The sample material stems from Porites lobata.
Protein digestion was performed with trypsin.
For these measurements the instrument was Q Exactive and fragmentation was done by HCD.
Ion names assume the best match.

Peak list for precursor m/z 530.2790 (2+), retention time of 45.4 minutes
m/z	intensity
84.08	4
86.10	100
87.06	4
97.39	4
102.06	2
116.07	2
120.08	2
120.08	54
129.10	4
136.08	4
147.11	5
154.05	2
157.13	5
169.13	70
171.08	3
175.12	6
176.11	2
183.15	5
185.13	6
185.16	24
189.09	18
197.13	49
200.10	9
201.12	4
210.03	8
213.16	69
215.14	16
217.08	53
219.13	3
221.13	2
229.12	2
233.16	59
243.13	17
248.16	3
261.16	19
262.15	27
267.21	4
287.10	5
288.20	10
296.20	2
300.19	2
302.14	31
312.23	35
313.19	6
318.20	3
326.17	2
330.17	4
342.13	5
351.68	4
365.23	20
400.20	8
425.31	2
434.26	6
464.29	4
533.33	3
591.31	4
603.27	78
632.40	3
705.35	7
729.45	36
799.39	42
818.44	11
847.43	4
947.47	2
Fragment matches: 86.10 imm(L/I) | 102.06 imm(E) | 120.08 imm(F) | 169.13 PV-CO internal | 175.12 y1 | 197.13 PV internal | 233.16 a2 | 261.16 b2 | 262.15 y2 | 302.14 y5++ | 326.17 VPE internal | 342.13 PED internal | 351.68 y6++ | 400.20 y7++ | 603.27 y5 | 799.39 y7
Rank 1: FLPVPEDSR
Conf.: probable, 95%
Formula: C48H74N12O15 | Precursor mass error: +3.6 ppm | Explained intensity: 55% | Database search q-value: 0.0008 | From protein: Glycolipid transfer protein domain-containing protein (PLOB_00002481, A0ABN8Q5Z0) | Species: Porites lobata | Measured neutral mass: 1058.543 Da | Residues the ladder does not order: F1-L2, P5-D7
Likely interfering peptide: SEIPVVSVTK, charge 2, m/z 529.81; its peaks: 147.11 y1 | 217.08 b2 | 248.16 y2 | 330.17 b3 | 434.26 y4 | 533.33 y5 | 632.40 y6 | 729.45 y7